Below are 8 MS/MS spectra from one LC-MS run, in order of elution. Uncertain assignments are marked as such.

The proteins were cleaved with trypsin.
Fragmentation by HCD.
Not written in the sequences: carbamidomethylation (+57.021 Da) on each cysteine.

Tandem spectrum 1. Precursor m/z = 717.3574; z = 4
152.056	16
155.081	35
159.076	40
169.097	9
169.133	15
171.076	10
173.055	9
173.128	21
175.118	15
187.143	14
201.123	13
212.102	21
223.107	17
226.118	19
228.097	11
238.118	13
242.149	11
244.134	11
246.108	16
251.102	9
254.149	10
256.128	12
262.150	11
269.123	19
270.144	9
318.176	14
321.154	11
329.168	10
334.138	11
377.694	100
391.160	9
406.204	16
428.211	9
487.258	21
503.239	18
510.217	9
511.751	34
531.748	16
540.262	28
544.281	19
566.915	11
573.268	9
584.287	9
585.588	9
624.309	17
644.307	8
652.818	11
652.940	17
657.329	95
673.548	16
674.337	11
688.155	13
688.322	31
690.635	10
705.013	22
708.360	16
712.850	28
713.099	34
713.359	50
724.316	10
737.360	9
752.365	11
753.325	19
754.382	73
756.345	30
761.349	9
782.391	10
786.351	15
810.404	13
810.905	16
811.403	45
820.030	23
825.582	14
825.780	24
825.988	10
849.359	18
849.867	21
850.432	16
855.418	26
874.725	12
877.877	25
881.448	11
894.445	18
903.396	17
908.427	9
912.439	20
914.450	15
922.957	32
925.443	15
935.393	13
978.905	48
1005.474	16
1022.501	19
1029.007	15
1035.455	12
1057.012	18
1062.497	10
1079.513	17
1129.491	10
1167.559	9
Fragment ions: none made
Putative IDs: no reliable match
Precursor neutral mass: 2865.400 Da

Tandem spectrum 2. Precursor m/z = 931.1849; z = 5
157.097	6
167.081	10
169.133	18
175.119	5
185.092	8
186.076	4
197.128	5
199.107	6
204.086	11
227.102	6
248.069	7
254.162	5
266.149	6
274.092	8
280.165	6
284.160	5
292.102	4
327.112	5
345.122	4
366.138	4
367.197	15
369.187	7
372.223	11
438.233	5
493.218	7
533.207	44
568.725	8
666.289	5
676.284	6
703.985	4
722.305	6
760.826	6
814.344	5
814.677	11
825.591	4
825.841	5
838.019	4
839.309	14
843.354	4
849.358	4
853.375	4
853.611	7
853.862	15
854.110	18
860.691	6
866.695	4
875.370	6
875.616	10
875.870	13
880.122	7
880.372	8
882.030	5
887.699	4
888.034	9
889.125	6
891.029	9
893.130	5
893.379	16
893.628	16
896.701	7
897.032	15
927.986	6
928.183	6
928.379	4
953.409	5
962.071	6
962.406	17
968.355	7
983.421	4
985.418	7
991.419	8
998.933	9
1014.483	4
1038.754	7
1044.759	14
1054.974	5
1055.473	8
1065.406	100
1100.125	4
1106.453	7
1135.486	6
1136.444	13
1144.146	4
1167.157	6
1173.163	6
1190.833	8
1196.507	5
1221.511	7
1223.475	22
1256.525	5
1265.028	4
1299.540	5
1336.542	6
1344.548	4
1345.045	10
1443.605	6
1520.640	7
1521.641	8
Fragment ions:
| m/z | ion |
|---|---|
| 157.097 | PS-CO internal |
| 167.081 | PS-H2O internal |
| 169.133 | PV-CO internal |
| 175.119 | y1 |
| 185.092 | PS internal |
| 197.128 | PV internal |
| 199.107 | PE-CO internal |
| 227.102 | PE internal |
| 248.069 | SC internal |
| 254.162 | b2 |
| 266.149 | PVS-H2O internal |
| 284.160 | PVS internal |
| 327.112 | SCP-H2O internal |
| 345.122 | SCP internal |
| 369.187 | b3 |
| 493.218 | y4 |
| 533.207 | y9++ |
| 568.725 | y10++ |
| 666.289 | b16+++ |
| 676.284 | b5 |
| 703.985 | b17+++ |
| 760.826 | y14++ |
| 814.677 | b20+++ |
| 839.309 | y7 |
| 875.370 | y16-H2O++ |
| 897.032 | b22+++ |
| 962.406 | b24+++ |
| 968.355 | y8 |
| 991.419 | b25+++ |
| 998.933 | b16++ |
| 1044.759 | b26+++ |
| 1055.473 | b17++ |
| 1065.406 | y9 |
| 1135.486 | b18++ |
| 1136.444 | y10 |
| 1196.507 | b31+++ |
| 1221.511 | b20++ |
| 1223.475 | y11 |
| 1256.525 | b21-NH3++ |
| 1265.028 | b21++ |
| 1336.542 | y12 |
| 1345.045 | b22++ |
| 1520.640 | y14 |
| 1521.641 | y14 13C |
Putative IDs:
1) RPDFCPLQ[Deamidated]CPAHSHYELCGDSCPVSCPSLSAPEGCESACR	40%
Precursor neutral mass: 4650.888 Da

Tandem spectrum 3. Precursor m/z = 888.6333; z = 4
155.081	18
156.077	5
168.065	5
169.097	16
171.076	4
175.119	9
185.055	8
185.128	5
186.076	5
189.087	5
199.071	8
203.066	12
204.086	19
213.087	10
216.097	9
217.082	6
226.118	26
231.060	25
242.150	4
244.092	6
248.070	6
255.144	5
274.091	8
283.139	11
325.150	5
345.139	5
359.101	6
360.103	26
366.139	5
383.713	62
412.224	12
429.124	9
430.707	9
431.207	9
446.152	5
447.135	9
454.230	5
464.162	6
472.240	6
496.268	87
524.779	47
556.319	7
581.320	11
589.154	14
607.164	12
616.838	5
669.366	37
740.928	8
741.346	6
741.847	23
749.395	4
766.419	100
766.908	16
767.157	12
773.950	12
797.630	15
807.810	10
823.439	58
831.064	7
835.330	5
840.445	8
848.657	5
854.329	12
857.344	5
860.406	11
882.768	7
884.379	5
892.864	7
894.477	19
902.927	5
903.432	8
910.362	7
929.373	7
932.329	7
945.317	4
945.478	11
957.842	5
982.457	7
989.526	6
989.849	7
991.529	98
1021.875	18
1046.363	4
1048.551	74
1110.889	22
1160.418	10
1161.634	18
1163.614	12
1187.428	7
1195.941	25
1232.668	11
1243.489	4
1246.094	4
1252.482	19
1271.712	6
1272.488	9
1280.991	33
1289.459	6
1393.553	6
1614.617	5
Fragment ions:
| m/z | ion |
|---|---|
| 155.081 | GP internal |
| 169.097 | PA internal |
| 171.076 | P[Oxidation]G internal |
| 175.119 | y1 |
| 185.128 | AL internal |
| 189.087 | ES-CO internal |
| 199.071 | ES-H2O internal |
| 203.066 | a2 |
| 213.087 | PD internal |
| 216.097 | TN internal |
| 217.082 | ES internal |
| 226.118 | GPA internal |
| 231.060 | b2 |
| 242.150 | ALG internal |
| 244.092 | NE internal |
| 248.070 | SC internal |
| 283.139 | GPAG internal |
| 325.150 | GPP[Oxidation]G internal |
| 345.139 | ETN internal |
| 360.103 | b3 |
| 383.713 | y8++ |
| 412.224 | y9++ |
| 429.124 | b4-H2O |
| 447.135 | b4 |
| 496.268 | y11++ |
| 524.779 | y12++ |
| 556.319 | y6 |
| 581.320 | y13++ |
| 589.154 | b5-H2O |
| 607.164 | b5 |
| 616.838 | y14++ |
| 669.366 | y7 |
| 749.395 | y8-NH3 |
| 766.419 | y8 |
| 823.439 | y9 |
| 884.379 | precursor-NH3++++ |
| 894.477 | y10 |
| 932.329 | b8 |
| 982.457 | y29+++ |
| 991.529 | y11 |
| 1046.363 | b18++ |
| 1048.551 | y12 |
| 1110.889 | b19++ |
| 1160.418 | b20++ |
| 1161.634 | y13 |
| 1187.428 | b21-NH3++ |
| 1195.941 | b21++ |
| 1232.668 | y14 |
| 1243.489 | b22-H2O++ |
| 1252.482 | b22++ |
| 1272.488 | b23-NH3++ |
| 1280.991 | b23++ |
| 1393.553 | b26++ |
Putative IDs:
1) DDESCPDLPHSCSCSETNEVALGPAGPP[Oxidation]GGPGLR	80%
2) DDESCPDLPHSCSCSETNEVALGPAGPPGGP[Oxidation]GLR	5%
The doubt is over which residue is modified.
Precursor neutral mass: 3550.504 Da

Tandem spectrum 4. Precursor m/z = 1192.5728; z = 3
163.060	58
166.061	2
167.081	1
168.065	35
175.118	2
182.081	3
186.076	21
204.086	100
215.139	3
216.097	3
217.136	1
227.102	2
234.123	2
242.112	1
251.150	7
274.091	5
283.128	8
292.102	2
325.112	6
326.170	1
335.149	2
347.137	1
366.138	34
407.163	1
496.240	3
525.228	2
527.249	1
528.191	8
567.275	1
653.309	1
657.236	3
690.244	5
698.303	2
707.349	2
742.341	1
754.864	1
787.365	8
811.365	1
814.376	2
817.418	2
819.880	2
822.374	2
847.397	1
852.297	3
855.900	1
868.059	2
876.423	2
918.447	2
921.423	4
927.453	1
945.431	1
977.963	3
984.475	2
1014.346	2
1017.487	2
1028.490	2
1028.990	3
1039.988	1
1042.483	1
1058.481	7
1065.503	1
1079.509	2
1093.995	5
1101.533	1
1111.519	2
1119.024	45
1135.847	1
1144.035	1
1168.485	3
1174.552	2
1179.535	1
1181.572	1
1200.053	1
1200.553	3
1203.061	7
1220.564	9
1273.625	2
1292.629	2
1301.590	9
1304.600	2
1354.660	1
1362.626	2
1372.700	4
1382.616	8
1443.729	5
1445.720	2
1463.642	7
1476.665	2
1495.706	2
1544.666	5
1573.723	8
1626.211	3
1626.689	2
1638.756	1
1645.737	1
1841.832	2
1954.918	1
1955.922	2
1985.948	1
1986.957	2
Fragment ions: none made
Putative IDs: not identified
Precursor neutral mass: 3574.697 Da

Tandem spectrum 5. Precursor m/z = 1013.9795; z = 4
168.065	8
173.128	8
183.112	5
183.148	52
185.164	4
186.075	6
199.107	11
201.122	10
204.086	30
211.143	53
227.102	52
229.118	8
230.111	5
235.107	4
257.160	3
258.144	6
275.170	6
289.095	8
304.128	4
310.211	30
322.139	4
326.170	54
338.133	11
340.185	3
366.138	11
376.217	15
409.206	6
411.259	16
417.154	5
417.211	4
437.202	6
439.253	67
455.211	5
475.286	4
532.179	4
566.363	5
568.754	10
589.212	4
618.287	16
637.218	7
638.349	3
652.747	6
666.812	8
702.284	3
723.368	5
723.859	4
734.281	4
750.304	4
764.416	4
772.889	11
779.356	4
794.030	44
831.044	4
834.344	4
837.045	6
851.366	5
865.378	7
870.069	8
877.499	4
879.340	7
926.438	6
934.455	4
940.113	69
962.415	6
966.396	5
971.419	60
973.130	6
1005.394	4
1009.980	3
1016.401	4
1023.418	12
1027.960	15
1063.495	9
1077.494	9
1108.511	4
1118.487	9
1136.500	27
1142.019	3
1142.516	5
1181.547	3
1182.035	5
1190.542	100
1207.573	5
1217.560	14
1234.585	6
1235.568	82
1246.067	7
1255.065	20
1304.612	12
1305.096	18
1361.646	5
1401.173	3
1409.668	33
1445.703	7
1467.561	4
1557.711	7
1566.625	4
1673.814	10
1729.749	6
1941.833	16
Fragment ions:
| m/z | ion |
|---|---|
| 310.211 | VPL internal |
| 568.754 | b11++ |
| 618.287 | b12++ |
| 666.812 | b13++ |
| 723.368 | b14++ |
| 870.069 | y21+++ |
| 940.113 | y23+++ |
| 973.130 | y24+++ |
| 1108.511 | a11 |
| 1118.487 | b11-H2O |
| 1136.500 | b11 |
| 1207.573 | a12 |
| 1217.560 | b12-H2O |
| 1235.568 | b12 |
| 1304.612 | y21++ |
| 1401.173 | y23-NH3++ |
| 1409.668 | y23++ |
| 1445.703 | b14 |
Putative IDs:
1) ADINAVNEHGN[Deamidated]VPLHYACFWGQDQVAESGQRRWAR	20%
2) ADIN[Deamidated]AVNEHGNVPLHYACFWGQDQVAESGQRRWAR	20%
3) ADINAVN[Deamidated]EHGNVPLHYACFWGQDQVAESGQRRWAR	15%
The doubt is over which residue is modified.
Precursor neutral mass: 4051.889 Da

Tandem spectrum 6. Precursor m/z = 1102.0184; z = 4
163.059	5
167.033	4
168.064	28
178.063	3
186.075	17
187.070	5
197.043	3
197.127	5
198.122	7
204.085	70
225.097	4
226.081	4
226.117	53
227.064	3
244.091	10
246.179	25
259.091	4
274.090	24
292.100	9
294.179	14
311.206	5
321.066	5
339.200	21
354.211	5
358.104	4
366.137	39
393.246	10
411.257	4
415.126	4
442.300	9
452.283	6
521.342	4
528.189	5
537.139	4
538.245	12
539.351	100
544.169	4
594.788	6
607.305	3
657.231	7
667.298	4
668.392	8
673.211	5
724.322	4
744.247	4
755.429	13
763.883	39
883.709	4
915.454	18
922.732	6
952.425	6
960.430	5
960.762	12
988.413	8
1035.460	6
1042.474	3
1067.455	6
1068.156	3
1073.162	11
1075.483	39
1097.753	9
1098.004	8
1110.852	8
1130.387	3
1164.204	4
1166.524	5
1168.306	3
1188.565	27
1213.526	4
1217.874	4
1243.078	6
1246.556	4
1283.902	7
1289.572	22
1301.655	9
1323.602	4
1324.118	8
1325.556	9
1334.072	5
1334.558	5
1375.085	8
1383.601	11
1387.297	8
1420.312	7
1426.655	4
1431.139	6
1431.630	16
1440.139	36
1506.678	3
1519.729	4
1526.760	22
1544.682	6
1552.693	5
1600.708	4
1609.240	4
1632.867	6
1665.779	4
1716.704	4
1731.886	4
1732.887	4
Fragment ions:
| m/z | ion |
|---|---|
| 187.070 | GE internal |
| 197.127 | PV internal |
| 198.122 | PQ-CO internal |
| 225.097 | SH internal |
| 226.081 | b2-H2O |
| 226.117 | PQ internal |
| 227.064 | b2-NH3 |
| 244.091 | b2 |
| 246.179 | y2 |
| 259.091 | EE internal |
| 294.179 | PPV internal |
| 321.066 | CC internal |
| 339.200 | LPQ internal |
| 354.211 | PQK internal |
| 358.104 | b3-NH3 |
| 393.246 | PPVV internal |
| 415.126 | b4-NH3 |
| 442.300 | y4 |
| 452.283 | LPQI internal |
| 537.139 | CCSE internal |
| 538.245 | y9++ |
| 539.351 | y5 |
| 544.169 | b5-NH3 |
| 594.788 | y10++ |
| 668.392 | y6 |
| 673.211 | b6-NH3 |
| 744.247 | b7-NH3 |
| 755.429 | y7 |
| 763.883 | y13++ |
| 915.454 | y8 |
| 922.732 | b25+++ |
| 960.430 | b26+++ |
| 960.762 | b26+++ 13C |
| 1035.460 | b28+++ |
| 1073.162 | b29+++ |
| 1075.483 | y9 |
| 1097.753 | precursor-NH3++++ |
| 1098.004 | precursor-NH3++++ 13C |
| 1110.852 | b30+++ |
| 1130.387 | b10-H2O |
| 1164.204 | b31+++ |
| 1188.565 | y10 |
| 1246.556 | b33+++ |
| 1289.572 | b34+++ |
| 1301.655 | y11 |
| 1325.556 | b24-NH3++ |
| 1334.072 | b24++ |
| 1375.085 | b25-NH3++ |
| 1383.601 | b25++ |
| 1387.297 | b37+++ |
| 1420.312 | b38+++ |
| 1431.139 | b26-H2O++ |
| 1431.630 | b26-NH3++ |
| 1440.139 | b26++ |
| 1526.760 | y13 |
| 1552.693 | b28++ |
| 1600.708 | b29-NH3++ |
| 1609.240 | b29++ |
| 1665.779 | b30++ |
Putative IDs:
1) QDMGEEAEEEPQKVN[Deamidated]GEVSHVDIDVLPQIICCSEPPVVK	70%
Precursor neutral mass: 4404.044 Da

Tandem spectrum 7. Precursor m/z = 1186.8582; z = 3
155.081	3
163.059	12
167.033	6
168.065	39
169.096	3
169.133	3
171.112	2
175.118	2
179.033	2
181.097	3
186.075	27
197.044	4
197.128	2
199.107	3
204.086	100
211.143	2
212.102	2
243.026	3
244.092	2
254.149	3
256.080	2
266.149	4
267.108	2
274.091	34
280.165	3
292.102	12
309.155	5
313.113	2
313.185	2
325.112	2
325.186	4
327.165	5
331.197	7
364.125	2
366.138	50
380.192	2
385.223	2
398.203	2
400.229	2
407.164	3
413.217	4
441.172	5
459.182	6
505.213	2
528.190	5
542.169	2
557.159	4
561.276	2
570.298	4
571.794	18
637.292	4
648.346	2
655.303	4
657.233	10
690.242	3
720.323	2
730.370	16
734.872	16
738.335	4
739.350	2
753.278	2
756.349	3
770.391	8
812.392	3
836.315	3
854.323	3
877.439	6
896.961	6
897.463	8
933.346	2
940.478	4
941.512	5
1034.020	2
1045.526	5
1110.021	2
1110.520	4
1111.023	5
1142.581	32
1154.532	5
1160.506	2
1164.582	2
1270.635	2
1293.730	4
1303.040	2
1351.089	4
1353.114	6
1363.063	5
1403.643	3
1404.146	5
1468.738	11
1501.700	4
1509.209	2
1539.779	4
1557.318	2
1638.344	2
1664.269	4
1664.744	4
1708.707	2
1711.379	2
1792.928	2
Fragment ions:
| m/z | ion |
|---|---|
| 244.092 | b3-H3PO4 |
| 254.149 | PGV internal |
| 266.149 | PPA internal |
| 309.155 | PTQ-H2O internal |
| 313.185 | y3-H2O |
| 325.186 | QPV internal |
| 327.165 | PTQ internal |
| 331.197 | y3 |
| 364.125 | PVS[Phospho] internal |
| 398.203 | APTQ internal |
| 413.217 | PPAF internal |
| 459.182 | b5-H3PO4 |
| 557.159 | b5 |
| 571.794 | y11++ |
| 655.303 | b7-H3PO4 |
| 730.370 | y7 |
| 734.872 | y14++ |
| 753.278 | b7 |
| 756.349 | b8-H3PO4 |
| 770.391 | y15++ |
| 836.315 | b8-H2O |
| 854.323 | b8 |
| 877.439 | y8 |
| 896.961 | y18++ |
| 897.463 | y18++ 13C |
| 1045.526 | y10 |
| 1142.581 | y11 |
| 1270.635 | y12 |
| 1353.114 | y25++ |
| 1403.643 | y26++ |
| 1404.146 | y26++ 13C |
| 1468.738 | y14 |
| 1501.700 | y28++ |
| 1539.779 | y15 |
| 1792.928 | y18 |
Putative IDs:
1) S[Phospho]SSSQPVTPVS[Phospho]PVWS[Phospho]PGVAPTQPPAFPTSNPSK	45%
2) SSS[Phospho]SQPVTPVS[Phospho]PVWS[Phospho]PGVAPTQPPAFPTSNPSK	15%
3) SS[Phospho]SSQPVTPVS[Phospho]PVWS[Phospho]PGVAPTQPPAFPTSNPSK	15%
4) SSSS[Phospho]QPVTPVS[Phospho]PVWS[Phospho]PGVAPTQPPAFPTSNPSK	15%
The doubt is over which residue is modified.
Precursor neutral mass: 3557.553 Da

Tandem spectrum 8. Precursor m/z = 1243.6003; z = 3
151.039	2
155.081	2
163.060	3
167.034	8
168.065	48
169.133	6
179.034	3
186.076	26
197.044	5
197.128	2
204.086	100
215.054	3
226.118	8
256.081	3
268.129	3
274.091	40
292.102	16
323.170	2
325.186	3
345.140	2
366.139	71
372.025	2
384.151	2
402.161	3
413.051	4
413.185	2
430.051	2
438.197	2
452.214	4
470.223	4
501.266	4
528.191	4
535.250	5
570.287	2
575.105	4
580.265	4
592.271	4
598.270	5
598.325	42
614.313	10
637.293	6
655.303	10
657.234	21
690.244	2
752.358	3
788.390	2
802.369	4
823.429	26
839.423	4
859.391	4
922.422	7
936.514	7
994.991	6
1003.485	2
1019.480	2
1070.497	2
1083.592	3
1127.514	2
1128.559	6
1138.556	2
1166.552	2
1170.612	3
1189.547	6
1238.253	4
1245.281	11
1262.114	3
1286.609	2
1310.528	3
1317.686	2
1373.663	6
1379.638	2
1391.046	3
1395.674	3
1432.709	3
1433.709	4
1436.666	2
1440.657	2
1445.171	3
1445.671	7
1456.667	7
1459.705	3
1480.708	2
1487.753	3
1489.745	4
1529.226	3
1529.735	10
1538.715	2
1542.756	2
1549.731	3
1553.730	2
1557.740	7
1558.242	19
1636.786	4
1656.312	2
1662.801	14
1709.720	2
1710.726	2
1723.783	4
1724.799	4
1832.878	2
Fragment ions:
| m/z | ion |
|---|---|
| 345.140 | b4 |
| 384.151 | b5-H2O |
| 402.161 | b5 |
| 501.266 | y4 |
| 580.265 | b7-H2O |
| 598.325 | y5 |
| 637.293 | b8-H2O |
| 655.303 | b8 |
| 752.358 | b9 |
| 823.429 | y7 |
| 936.514 | y8 |
| 1003.485 | b12 |
| 1083.592 | y9 |
| 1170.612 | y10 |
| 1317.686 | y11 |
| 1432.709 | y12 |
| 1433.709 | y12 13C |
| 1636.786 | y14 |
Putative IDs:
1) TGDAGPVGPPGPPGPPGPPGPPS[Phospho]AGFDFSFLPQPPQEK as its M+1 isotope	90%
Chemical formula: C169H244N41O53P; Theoretical neutral mass: 3726.7396 Da; Bonds covered: 14 of 37; Precursor neutral mass: 3727.779 Da (M+1 peak); Residues the ladder does not order: T1-A4, P6-G8, P10-P12, P13-A24, G25-F26, P32-Q33, P35-K38